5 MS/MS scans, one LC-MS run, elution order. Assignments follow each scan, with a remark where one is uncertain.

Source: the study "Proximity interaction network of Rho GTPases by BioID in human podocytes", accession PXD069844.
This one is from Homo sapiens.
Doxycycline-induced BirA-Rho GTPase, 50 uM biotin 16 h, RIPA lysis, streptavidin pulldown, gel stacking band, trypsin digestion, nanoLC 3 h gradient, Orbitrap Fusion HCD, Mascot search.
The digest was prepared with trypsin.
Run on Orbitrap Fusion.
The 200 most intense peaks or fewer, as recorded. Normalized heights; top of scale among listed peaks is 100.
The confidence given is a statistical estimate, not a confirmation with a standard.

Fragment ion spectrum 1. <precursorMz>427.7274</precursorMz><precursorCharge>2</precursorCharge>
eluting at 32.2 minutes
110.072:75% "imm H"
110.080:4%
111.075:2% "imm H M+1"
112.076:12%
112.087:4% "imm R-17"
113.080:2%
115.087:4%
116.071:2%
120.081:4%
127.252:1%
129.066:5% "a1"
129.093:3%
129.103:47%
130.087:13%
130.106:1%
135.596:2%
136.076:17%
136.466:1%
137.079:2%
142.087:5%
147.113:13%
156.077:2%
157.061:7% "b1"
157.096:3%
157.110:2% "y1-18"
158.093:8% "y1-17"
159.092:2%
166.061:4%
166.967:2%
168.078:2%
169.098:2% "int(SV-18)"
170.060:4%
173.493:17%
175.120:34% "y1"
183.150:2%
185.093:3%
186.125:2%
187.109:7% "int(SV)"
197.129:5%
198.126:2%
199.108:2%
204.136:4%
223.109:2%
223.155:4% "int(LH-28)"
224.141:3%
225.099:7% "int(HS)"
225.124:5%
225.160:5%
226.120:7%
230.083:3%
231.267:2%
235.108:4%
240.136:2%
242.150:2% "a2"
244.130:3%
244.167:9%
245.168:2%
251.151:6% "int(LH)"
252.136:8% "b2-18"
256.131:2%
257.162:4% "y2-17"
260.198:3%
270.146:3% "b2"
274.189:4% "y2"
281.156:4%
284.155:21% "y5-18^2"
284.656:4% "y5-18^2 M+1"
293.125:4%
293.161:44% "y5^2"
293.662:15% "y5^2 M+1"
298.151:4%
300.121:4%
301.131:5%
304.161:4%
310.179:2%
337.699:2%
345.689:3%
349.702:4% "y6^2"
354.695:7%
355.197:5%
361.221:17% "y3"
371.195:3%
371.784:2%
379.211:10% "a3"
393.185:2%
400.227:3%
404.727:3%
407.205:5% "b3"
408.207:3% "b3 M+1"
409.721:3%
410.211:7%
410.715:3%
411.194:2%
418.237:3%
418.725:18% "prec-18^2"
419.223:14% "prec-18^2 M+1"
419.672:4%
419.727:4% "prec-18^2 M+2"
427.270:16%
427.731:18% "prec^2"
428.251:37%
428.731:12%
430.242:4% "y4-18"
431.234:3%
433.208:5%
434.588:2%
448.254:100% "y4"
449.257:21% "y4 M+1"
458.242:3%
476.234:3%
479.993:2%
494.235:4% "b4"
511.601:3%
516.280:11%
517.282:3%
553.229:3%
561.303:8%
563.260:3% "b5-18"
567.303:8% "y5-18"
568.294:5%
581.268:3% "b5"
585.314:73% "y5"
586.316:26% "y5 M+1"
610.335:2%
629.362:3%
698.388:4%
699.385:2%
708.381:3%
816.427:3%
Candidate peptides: {"[+27.9949]-QLHSSVR": "90%"}
Modified residues: formylation on the N-terminus
Backbone bonds with an ion: 6 of 6

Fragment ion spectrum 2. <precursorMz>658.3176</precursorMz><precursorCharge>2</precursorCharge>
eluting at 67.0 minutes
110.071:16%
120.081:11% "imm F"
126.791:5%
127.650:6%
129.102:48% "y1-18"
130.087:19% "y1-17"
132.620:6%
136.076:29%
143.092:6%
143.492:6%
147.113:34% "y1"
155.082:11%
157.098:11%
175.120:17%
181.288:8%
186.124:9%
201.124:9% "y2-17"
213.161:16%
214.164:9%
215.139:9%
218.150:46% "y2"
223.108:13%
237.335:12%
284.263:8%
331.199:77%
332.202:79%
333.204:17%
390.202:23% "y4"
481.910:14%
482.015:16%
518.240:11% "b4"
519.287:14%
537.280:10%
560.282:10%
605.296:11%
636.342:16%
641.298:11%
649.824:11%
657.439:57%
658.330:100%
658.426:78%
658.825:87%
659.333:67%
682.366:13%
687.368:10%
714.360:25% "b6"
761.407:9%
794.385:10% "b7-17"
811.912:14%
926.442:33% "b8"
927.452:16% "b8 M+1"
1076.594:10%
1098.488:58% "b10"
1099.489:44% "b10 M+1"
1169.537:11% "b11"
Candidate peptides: {"[+27.9949]-FEGRPVPDGDAK": "35%"}

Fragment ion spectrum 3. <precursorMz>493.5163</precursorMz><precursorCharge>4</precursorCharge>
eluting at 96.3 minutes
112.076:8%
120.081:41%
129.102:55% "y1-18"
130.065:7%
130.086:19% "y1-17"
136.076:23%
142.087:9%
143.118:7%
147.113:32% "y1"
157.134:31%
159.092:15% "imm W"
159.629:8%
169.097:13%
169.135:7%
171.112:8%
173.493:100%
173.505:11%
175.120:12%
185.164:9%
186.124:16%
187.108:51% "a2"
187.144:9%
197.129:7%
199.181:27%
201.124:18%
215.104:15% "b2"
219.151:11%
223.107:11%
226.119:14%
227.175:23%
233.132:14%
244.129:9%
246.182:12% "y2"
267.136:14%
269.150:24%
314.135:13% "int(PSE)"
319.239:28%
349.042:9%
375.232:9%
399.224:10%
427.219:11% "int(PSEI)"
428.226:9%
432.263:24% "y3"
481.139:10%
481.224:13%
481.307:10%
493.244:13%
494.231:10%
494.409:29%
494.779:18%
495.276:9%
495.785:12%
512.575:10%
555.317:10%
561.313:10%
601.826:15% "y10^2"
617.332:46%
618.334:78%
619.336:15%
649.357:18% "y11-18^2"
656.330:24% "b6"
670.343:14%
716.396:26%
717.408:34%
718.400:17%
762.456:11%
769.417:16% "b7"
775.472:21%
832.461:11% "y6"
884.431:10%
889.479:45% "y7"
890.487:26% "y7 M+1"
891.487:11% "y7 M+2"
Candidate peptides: {"VDKPSEIVDVGDK[+58.0055]VWVK": "70%"}

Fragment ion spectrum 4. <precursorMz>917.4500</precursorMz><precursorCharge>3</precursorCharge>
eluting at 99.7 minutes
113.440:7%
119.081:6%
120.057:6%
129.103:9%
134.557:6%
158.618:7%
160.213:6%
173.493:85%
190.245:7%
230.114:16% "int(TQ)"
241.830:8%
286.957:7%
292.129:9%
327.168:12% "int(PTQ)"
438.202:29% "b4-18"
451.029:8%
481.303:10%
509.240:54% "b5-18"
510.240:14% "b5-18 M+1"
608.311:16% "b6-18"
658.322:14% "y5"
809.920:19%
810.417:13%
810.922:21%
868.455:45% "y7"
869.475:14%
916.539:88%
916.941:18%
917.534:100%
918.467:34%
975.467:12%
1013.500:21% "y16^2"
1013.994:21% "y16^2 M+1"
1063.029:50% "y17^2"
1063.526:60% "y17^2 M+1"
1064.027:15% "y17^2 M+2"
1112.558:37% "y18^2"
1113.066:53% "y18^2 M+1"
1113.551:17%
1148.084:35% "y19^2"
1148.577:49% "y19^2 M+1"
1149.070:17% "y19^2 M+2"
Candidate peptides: {"EPTQAVVEEQVLDK[+58.0055]EEPLPEEQR": "35%"}

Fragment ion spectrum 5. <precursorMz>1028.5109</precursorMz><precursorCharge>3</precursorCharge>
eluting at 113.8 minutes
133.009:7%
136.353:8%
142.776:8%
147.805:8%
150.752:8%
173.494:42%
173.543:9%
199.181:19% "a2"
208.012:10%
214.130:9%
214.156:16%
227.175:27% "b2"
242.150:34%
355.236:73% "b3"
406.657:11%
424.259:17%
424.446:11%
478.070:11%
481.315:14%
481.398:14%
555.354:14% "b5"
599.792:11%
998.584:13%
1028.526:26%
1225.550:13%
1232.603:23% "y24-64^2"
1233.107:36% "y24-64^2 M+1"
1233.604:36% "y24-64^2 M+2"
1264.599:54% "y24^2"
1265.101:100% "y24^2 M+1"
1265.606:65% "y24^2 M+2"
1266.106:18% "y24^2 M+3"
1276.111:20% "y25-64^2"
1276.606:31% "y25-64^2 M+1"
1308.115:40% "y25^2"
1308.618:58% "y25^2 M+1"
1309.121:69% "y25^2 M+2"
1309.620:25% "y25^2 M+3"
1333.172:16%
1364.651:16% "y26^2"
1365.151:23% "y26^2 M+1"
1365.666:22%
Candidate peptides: {"LLQISPSSGTTVTSVVGFSC[+58.0055]DGM[+15.9949]RPEAIR as its M+1 isotope": "60%"}